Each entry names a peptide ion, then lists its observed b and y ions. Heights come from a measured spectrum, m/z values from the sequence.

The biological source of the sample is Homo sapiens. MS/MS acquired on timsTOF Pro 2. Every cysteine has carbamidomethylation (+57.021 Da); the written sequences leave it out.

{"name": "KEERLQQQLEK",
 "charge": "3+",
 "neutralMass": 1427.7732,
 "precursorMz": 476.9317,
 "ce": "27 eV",
 "mz": [389.24, 456.75, 517.30, 520.78, 521.80, 577.32, 586.33, 641.84, 650.85, 656.37, 784.43, 886.50],
 "intensity": [44.51, 25.66, 37.70, 77.49, 100.00, 63.87, 66.50, 41.36, 61.77, 22.51, 31.93, 42.41],
 "label": ["y3", "b7^2", "y4", "b8^2", "y8^2", "b9^2", "y9^2", "b10^2", "y10^2", "b5", "b6", "y7"]}

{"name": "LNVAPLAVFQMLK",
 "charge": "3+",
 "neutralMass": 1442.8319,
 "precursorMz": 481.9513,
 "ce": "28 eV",
 "mz": [327.20, 333.69, 391.24, 495.29, 519.30, 608.38, 666.36, 679.41, 765.43, 778.48, 1046.61],
 "intensity": [57.96, 100.00, 36.13, 68.07, 65.53, 79.83, 52.10, 37.82, 7.56, 51.27, 35.30],
 "label": ["b3", "y5^2", "y3", "b5", "y4", "b6", "y5", "b7", "y6", "b8", "y9"]}

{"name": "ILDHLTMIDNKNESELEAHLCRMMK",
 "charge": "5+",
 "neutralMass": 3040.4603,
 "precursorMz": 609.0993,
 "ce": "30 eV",
 "mz": [469.26, 479.26, 523.76, 565.29, 588.28, 592.35, 644.82, 693.39, 817.38, 824.43, 838.41, 874.40],
 "intensity": [69.58, 39.14, 63.77, 54.35, 69.58, 57.96, 100.00, 74.66, 81.88, 42.04, 55.81, 49.27],
 "label": ["b8^2", "b4", "y8^2", "y4", "y9^2", "b5", "y10^2", "b6", "y13^2", "b7", "y6", "y14^2"]}

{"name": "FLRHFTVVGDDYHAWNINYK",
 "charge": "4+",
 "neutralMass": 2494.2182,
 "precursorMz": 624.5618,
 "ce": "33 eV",
 "mz": [401.72, 417.26, 424.22, 451.26, 529.30, 537.30, 554.32, 604.80, 644.33, 748.33, 797.87, 802.44, 837.43, 847.40, 897.93, 908.46, 971.46, 979.97, 1287.65, 1495.66],
 "intensity": [96.78, 48.05, 65.58, 100.00, 78.56, 50.63, 48.71, 83.11, 15.59, 64.31, 49.34, 77.29, 29.22, 26.61, 71.44, 36.35, 42.21, 55.18, 81.15, 28.56],
 "label": ["b6^2", "b3", "y3", "b7^2", "b9^2", "y4", "b4", "y9^2", "b11^2", "y12^2", "y13^2", "b6", "y6", "y14^2", "y15^2", "y7", "y16^2", "b16^2", "b11", "y12"]}